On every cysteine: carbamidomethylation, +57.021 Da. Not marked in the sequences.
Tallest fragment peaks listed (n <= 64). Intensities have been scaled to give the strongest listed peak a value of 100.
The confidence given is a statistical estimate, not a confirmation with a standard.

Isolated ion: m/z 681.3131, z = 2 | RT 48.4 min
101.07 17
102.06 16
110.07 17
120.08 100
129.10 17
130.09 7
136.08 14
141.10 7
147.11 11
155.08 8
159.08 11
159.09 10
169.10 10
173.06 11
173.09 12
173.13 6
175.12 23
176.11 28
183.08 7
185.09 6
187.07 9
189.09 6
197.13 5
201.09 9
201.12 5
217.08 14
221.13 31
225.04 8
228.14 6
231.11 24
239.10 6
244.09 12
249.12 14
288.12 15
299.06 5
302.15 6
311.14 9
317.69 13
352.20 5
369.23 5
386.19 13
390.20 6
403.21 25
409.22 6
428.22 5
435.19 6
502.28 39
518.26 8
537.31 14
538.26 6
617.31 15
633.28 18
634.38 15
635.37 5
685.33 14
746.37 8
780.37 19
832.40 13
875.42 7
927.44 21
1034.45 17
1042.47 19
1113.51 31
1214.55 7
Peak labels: 120.08 Imm-F, 136.08 Imm-Y, 155.08 TA-H2O internal, 159.08 AD-CO internal, 173.09 TA internal, 175.12 y1+, 187.07 AD internal, 197.13 VP internal, 221.13 a2+, 231.11 b2-H2O+, 249.12 b2+, 288.12 TAD internal, 302.15 b3-H2O+, 311.14 FY internal, 386.19 y3-NH3+, 403.21 y3+, 435.19 b4+, 502.28 y4+, 617.31 y5+, 780.37 y6+, 927.44 y7+, 1042.47 y8+, 1113.51 y9+, 1214.55 y10+
Possible peptides:
1. FTADFYDVPMR (0.99)
PTMs: none
Monoisotopic mass: 1360.6122 Da
Matched intensity: 54%
Backbone bonds with an ion: 9 of 10
Protein match: Riboflavin kinase (FUG_LOCUS324000, A0A2H3G081)
Stretches of unproven order: P9-M10

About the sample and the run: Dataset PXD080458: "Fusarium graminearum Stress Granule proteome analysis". Sampled organism(s): Fusarium graminearum. Protease used: trypsin. Measurements were performed with Q Exactive as the instrument.